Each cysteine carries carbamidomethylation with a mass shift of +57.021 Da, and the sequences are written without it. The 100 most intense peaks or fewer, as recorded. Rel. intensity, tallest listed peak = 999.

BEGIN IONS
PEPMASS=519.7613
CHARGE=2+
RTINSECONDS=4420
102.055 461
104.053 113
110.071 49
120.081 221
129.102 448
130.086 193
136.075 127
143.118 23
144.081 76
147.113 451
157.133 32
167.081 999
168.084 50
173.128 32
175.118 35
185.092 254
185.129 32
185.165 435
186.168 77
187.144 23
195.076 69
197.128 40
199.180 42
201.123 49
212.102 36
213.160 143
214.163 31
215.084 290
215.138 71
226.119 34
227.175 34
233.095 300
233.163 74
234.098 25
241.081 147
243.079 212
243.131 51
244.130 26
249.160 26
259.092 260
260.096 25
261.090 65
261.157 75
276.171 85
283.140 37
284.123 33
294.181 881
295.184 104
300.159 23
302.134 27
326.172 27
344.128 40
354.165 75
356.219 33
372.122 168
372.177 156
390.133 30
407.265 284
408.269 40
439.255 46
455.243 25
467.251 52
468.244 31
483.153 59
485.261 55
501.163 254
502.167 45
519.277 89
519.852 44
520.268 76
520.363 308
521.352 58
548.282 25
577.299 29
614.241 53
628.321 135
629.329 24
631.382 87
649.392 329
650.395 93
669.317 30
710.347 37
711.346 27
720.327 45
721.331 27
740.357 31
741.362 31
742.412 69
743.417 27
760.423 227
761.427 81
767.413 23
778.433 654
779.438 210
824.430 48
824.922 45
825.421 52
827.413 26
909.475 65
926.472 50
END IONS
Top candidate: EMEELIFK (prob. 99%)
Modified residues: none
Molecular formula: C47H75N9O15S
Source protein: Chorismate synthase (aroC, A0A6N2RBV6)
Observed mass: 1037.508 Da
What each peak is:
m/z 102.055: a1
m/z 104.053: Imm-M
m/z 120.081: Imm-F
m/z 129.102: y1-H2O
m/z 130.086: y1-NH3
m/z 147.113: y1
m/z 199.180: internal LI-CO
m/z 227.175: internal LI
m/z 233.095: a2
m/z 234.098: a2 isotope
m/z 241.081: internal EE-H2O
m/z 243.079: b2-H2O
m/z 259.092: internal EE
m/z 260.096: internal EE isotope
m/z 261.090: b2
m/z 276.171: y2-H2O
m/z 294.181: y2
m/z 295.184: y2 isotope
m/z 354.165: internal EEL-H2O
m/z 356.219: internal ELI
m/z 372.122: b3-H2O
m/z 372.177: internal EEL
m/z 390.133: b3
m/z 407.265: y3
m/z 408.269: y3 isotope
m/z 455.243: y7++
m/z 485.261: internal EELI
m/z 501.163: b4-H2O
m/z 502.167: b4-H2O isotope
m/z 631.382: y5-H2O
m/z 649.392: y5
m/z 650.395: y5 isotope
m/z 760.423: y6-H2O
m/z 761.427: y6-H2O isotope
m/z 778.433: y6
m/z 779.438: y6 isotope
m/z 909.475: y7

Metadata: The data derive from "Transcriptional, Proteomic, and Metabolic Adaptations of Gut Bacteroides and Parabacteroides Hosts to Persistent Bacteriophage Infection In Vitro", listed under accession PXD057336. The proteins were cleaved with trypsin. Instrument and fragmentation method: Orbitrap Exploris 480, HCD.